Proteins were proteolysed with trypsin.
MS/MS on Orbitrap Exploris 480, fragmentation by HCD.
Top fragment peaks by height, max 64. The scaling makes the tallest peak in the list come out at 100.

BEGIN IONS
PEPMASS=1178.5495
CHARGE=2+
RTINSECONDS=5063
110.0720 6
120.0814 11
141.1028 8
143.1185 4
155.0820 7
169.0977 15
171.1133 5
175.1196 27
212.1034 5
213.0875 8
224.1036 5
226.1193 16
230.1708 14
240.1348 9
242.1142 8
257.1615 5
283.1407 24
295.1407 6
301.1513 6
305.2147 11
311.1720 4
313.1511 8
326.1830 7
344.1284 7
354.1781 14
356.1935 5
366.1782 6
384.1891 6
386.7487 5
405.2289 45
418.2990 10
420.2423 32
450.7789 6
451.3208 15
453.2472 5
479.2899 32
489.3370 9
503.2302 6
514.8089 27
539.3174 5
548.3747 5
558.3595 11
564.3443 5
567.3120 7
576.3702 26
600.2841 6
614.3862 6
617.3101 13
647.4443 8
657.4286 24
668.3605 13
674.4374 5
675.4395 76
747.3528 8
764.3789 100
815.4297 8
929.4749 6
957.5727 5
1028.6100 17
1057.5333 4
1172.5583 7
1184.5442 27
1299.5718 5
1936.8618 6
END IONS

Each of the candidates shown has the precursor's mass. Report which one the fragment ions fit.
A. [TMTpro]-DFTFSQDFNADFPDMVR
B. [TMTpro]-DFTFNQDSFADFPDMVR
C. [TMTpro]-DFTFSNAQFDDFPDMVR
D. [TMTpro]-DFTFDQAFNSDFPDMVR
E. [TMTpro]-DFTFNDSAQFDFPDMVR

B
Matching b and y ions: 9 for A, 14 for B, 9 for C, 9 for D and 10 for E.

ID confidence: 0.99
Peak identities:
* 764.38 = y6
* 405.23 = y3
* 420.24 = b1
* 175.12 = y1
* 1184.54 = y10
* 668.36 = b3
* 617.31 = y5
* 305.21 = whole tag
* 120.08 = Imm-F
* 815.43 = b4
* 747.35 = y6-NH3
* 567.31 = b2
* 344.13 = int. PDM
* 1172.56 = b7
* 929.47 = b5
* 600.28 = y5-NH3
* 1936.86 = y16
* 503.23 = y4-NH3
* 1299.57 = y11
* 539.32 = a2
* 257.16 = y2-NH3
* 1057.53 = b6